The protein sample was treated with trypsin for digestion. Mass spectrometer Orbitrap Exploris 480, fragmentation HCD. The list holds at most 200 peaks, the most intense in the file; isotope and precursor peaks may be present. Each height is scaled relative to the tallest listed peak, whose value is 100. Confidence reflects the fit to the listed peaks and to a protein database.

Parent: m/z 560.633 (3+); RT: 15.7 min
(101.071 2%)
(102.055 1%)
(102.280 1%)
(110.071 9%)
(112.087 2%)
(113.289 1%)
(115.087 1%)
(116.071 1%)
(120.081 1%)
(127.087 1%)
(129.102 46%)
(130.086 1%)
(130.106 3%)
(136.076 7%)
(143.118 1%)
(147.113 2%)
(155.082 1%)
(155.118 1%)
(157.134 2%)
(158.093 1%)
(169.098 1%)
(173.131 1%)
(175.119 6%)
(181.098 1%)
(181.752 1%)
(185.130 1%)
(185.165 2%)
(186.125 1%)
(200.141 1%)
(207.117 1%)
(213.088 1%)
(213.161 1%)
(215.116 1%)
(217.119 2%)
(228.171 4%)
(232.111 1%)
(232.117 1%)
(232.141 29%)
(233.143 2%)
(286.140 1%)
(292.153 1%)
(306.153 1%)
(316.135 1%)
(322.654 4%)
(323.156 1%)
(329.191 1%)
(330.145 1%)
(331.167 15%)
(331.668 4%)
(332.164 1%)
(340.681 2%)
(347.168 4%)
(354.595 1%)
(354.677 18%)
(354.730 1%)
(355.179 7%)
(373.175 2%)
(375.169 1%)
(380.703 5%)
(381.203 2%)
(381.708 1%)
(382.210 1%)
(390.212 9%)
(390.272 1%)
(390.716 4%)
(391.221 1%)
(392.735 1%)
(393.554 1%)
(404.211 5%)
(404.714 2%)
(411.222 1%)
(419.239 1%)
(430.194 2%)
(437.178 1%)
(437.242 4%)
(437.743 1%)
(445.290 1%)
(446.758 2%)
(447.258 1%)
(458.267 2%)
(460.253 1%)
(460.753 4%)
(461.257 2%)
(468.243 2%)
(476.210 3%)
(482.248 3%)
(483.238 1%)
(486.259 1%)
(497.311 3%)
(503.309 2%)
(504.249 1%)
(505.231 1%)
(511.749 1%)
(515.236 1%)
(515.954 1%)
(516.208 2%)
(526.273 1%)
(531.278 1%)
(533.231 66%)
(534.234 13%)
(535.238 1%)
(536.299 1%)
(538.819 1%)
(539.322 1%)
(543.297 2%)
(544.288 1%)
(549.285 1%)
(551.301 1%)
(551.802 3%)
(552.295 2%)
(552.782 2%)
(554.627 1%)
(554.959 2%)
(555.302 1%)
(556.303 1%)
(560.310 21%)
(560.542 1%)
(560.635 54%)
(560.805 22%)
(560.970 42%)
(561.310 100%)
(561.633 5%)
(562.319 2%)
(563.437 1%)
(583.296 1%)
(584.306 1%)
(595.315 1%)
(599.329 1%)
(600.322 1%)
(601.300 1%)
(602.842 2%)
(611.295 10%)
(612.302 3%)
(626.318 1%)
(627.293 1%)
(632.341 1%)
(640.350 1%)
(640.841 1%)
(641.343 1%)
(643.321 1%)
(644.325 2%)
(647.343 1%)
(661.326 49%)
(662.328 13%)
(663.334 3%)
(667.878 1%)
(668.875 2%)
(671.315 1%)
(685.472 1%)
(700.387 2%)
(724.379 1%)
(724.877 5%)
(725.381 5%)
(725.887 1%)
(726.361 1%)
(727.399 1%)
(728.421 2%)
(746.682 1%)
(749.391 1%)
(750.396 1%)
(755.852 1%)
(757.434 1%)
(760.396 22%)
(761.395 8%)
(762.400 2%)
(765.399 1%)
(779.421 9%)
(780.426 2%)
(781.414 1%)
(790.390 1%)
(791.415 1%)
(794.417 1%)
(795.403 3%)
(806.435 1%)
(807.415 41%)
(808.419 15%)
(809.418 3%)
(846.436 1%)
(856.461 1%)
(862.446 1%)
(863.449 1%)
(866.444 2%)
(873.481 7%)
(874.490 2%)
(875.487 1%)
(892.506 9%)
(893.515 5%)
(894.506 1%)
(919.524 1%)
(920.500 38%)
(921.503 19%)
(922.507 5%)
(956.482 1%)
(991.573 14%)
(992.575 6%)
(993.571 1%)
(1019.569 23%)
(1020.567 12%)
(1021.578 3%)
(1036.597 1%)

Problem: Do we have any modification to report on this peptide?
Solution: Modifications to report: none.

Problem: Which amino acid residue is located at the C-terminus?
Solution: R, that is, arginine.

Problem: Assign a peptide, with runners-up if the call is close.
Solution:
- YYRGAPVLVKGEDGR (prob. 99%)

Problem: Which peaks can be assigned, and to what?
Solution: 175.119 y1+ | 232.141 y2+ | 347.168 y3+ | 476.210 y4+ | 533.231 y5+ | 661.326 y6+ | 331.167 y6++ | 760.396 y7+ | 380.703 y7++ | 873.481 y8+ | 437.242 y8++ | 599.329 y12++ | 483.238 b3+ | 611.295 b5+ | 306.153 b5++ | 354.677 b6++ | 807.415 b7+ | 404.211 b7++ | 920.500 b8+ | 460.753 b8++ | 1019.569 b9+ | 602.842 b11++ | 724.877 b13++ | 158.093 y1-NH3+ | 215.116 y2-NH3+ | 330.145 y3-NH3+ | 516.208 y5-NH3+ | 643.321 y6-H2O+ | 322.654 y6-NH3++ | 856.461 y8-NH3+ | 668.875 y13-NH3++ | 750.396 y14-NH3++ | 790.390 b7-NH3+ | 583.296 a5+ | 779.421 a7+ | 892.506 a8+ | 991.573 a9+ | 554.627 p-H2O+++ | 554.959 p-NH3+++ | 560.635 p+++ | 169.098 int(AP) | 185.165 int(VL-CO) | 186.125 int(KG) | 213.161 int(VL) | 228.171 int(VK) | 430.194 int(KGED) | 102.055 imm. E | 112.087 imm. R-NH3 | 136.076 imm. Y | 233.143 y2+ isotope | 323.156 y6-NH3++ isotope | 331.668 y6++ isotope | 355.179 b6++ isotope | 381.203 y7++ isotope | 381.708 y7++ 2nd isotope | 382.210 y7++ 3rd isotope | 404.714 b7++ isotope | 437.743 y8++ isotope | 461.257 b8++ isotope | 534.234 y5+ isotope | 535.238 y5+ 2nd isotope | 560.970 p+++ isotope | 612.302 b5+ isotope | 662.328 y6+ isotope | 663.334 y6+ 2nd isotope | 725.381 b13++ isotope | 725.887 b13++ 2nd isotope | 761.395 y7+ isotope | 762.400 y7+ 2nd isotope | 780.426 a7+ isotope | 808.419 b7+ isotope | 809.418 b7+ 2nd isotope | 874.490 y8+ isotope | 875.487 y8+ 2nd isotope | 893.515 a8+ isotope | 921.503 b8+ isotope | 922.507 b8+ 2nd isotope | 992.575 a9+ isotope | 993.571 a9+ 2nd isotope | 1020.567 b9+ isotope | 1021.578 b9+ 2nd isotope

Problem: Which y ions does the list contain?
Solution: y1, y2, y3, y4, y5, y6, y7, y8 and y12.

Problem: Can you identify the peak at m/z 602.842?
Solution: The peak at m/z 602.842 is the ion b11++, which here means the first 11 residues (YYRGAPVLVKG), charge 2+.